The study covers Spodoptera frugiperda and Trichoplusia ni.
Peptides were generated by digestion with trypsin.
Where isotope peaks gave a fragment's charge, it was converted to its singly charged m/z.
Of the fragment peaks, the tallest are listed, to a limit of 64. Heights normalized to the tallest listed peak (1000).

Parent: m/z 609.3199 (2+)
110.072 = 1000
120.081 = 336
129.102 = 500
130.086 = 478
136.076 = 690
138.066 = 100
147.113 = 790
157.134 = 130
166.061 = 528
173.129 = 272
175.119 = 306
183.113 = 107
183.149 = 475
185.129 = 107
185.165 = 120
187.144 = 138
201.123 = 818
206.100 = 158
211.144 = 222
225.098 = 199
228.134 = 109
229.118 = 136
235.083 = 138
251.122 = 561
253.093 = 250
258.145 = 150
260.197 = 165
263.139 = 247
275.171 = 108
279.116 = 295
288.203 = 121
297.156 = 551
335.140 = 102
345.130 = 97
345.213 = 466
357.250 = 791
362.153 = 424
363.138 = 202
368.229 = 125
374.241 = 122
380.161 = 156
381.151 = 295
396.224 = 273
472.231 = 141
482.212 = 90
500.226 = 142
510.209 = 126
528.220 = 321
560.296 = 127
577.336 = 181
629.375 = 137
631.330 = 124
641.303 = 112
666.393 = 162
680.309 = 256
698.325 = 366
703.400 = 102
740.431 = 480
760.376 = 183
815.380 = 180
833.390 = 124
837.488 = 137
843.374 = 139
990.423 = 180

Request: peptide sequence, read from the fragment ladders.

The precursor has m/z 609.3199 and charge 2+, which gives a neutral mass of 1216.625 Da.

y ions in order from the C-terminus, measured from water plus a proton (19.018):
y1 147.113: +128.095 = K
y2 260.197: +113.084 = L/I
y3 357.250: +97.053 = P
y5 577.336: +220.086 = a gap that could be G + Y
y7 837.488: +260.152 = a gap that could be F + L/I
MH+ exceeds the last y ion by 380.14, corresponding to a gap (residues unknown)

b ladder from the N-terminus, baseline proton = 1.007:
b1 166.061: +165.054 = H with the terminal +27.99
b2 253.093: +87.032 = S
b3 381.151: +128.058 = Q
b4 528.220: +147.069 = F
b5 641.303: +113.083 = L/I
b6 698.325: +57.022 = G

The complement of y 357.250 lies 163.06 from b 698.325: Y

Answer: the peptide is (fo)-HSQFIGYPIK, with calculated mass 1216.624 Da. Note that the steps do not separate L from I.

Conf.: probable
Labelled peaks: 110.072 imm. H, 120.081 imm. F, 129.102 y(1)-H2O+, 130.086 y(1)-NH3+, 136.076 imm. Y, 138.066 a(1)+, 147.113 y(1)+, 166.061 b(1)+, 183.149 internal PI-CO, 211.144 internal PI, 225.098 a(2)+, 235.083 b(2)-H2O+, 253.093 b(2)+, 260.197 y(2)+, 357.250 y(3)+, 363.138 b(3)-H2O+, 381.151 b(3)+, 500.226 a(4)+, 510.209 b(4)-H2O+, 528.220 b(4)+, 577.336 y(5)+, 641.303 b(5)+, 680.309 b(6)-H2O+, 698.325 b(6)+, 837.488 y(7)+, 843.374 b(7)-H2O+